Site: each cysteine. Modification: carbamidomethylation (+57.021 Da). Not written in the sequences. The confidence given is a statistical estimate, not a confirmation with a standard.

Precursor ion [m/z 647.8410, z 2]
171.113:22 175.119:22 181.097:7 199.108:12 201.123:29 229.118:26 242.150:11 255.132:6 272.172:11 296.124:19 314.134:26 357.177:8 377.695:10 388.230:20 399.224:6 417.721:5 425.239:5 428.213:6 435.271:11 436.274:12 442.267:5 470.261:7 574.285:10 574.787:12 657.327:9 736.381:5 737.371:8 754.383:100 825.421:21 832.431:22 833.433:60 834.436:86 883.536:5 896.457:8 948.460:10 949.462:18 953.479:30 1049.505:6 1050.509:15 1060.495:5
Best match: DLLGAAPGPDAAAR (confidence 99%)
Calculated mass: 1293.6677 Da
Cleavages seen: 8 of 13
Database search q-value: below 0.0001
From protein: Nicotinate-nucleotide--dimethylbenzimidazole phosphoribosyltransferase (cobT, Q5LTJ1)
Species: Ruegeria pomeroyi
Neutral mass: 1293.667 Da
Annotated peaks:
int(LG) 171.113
y1 175.119
a2 201.123
b2 229.118
int(LGA) 242.150
y8 2+ 377.695
y4 388.230
b4 399.224
a5 442.267
b5 470.261
y7 657.327
y8 754.383
y9 825.421
y10 896.457
y11 953.479

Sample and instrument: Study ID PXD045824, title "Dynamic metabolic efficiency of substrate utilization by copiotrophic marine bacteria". Species listed for the study: Alteromonas macleodii and Ruegeria pomeroyi DSS-3. Sample details: strain: DSS-3; material: cells; medium: glucose + acetate. Proteins were cut into peptides with trypsin. The spectra were recorded on Orbitrap Fusion.